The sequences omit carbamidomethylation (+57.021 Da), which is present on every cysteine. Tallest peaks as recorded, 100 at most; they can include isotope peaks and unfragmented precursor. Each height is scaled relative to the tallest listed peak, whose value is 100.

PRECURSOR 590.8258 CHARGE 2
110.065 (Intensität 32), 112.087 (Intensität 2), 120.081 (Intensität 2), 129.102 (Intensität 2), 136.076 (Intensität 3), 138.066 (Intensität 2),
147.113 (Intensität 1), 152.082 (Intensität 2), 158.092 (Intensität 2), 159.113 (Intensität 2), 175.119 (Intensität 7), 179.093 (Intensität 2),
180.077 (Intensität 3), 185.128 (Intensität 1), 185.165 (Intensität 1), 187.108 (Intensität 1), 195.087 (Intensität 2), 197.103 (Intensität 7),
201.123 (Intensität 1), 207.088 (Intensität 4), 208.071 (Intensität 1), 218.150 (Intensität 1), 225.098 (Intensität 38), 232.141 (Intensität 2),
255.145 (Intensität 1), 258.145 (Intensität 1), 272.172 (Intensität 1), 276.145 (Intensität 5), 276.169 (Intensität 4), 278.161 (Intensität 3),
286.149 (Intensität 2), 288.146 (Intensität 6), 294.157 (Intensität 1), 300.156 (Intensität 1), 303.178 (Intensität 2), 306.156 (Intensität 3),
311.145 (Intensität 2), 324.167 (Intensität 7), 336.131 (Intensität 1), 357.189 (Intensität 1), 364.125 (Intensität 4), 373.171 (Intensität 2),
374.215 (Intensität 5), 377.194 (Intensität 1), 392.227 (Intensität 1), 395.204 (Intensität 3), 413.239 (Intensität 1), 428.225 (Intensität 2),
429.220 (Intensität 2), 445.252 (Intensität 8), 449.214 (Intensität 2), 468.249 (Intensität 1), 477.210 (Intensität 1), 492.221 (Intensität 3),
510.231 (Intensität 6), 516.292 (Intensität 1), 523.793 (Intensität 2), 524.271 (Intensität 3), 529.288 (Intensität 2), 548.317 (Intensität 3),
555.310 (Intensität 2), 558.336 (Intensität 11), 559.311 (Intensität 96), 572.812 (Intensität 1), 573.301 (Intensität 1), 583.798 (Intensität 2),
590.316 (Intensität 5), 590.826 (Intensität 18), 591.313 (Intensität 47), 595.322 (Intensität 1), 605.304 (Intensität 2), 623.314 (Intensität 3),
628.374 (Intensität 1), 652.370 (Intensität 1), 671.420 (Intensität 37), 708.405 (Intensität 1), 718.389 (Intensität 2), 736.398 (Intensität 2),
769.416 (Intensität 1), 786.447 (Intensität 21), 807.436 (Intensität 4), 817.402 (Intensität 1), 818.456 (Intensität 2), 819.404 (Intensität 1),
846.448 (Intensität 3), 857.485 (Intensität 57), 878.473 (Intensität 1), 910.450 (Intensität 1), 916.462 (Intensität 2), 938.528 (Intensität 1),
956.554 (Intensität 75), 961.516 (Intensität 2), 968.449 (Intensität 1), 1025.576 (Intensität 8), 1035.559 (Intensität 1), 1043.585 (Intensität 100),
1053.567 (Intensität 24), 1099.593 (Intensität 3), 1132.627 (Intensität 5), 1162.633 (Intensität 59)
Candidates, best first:
1. HSVADLLAAAGR (confidence 0.99)
PTMs: none | Molecular formula: C50H85N17O16 | Calculated mass: 1179.6360 Da | Error: +0.9 ppm | Explained intensity: 56% | Source protein: Carboxylic ester hydrolase (g.39966, A0A1B6F8S3) | Location: 278-289 | Precursor neutral mass: 1179.637 Da | Order not fixed by the main ion series: none
Peak assignments:
- 175.119: y1
- 232.141: y2
- 303.178: y3
- 374.215: y4
- 445.252: y5
- 558.336: y6
- 671.420: y7
- 786.447: y8
- 857.485: y9
- 956.554: y10
- 1043.585: y11
- 225.098: b2
- 324.167: b3
- 395.204: b4
- 510.231: b5
- 623.314: b6
- 736.398: b7
- 807.436: b8
- 878.473: b9
- 158.092: y1-NH3
- 286.149: y3-NH3
- 357.189: y4-NH3
- 428.225: y5-NH3
- 769.416: y8-NH3
- 1025.576: y11-H2O
- 207.088: b2-H2O
- 306.156: b3-H2O
- 377.194: b4-H2O
- 492.221: b5-H2O
- 605.304: b6-H2O
- 718.389: b7-H2O
- 197.103: a2
- 595.322: a6
- 708.405: a7
- 590.826: precursor++
- 159.113: internal-SV-CO
- 185.128: internal-LA
- 187.108: internal-SV
- 258.145: internal-SVA
- 300.156: internal-ADL
- 373.171: internal-SVAD
- 413.239: internal-ADLL
- 112.087: R-NH3 immonium

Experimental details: Spermatostyles microdissected from seminal vesicles, sperm removed, solubilised in Laemmli buffer, separated by SDS-PAGE into 4 slices, in-gel trypsin digestion; nanoLC C18 90 min gradient on Orbitrap Fusion Lumos, data-dependent top-20 CID MS/MS. The sample: organism: Cuerna striata; material: spermatostyles (pooled from several males); extract: SDS-PAGE gel slice, in-gel tryptic digest; fraction: gel slice 2. Digestion enzyme: trypsin. What were the spectra measured on? Orbitrap Fusion Lumos.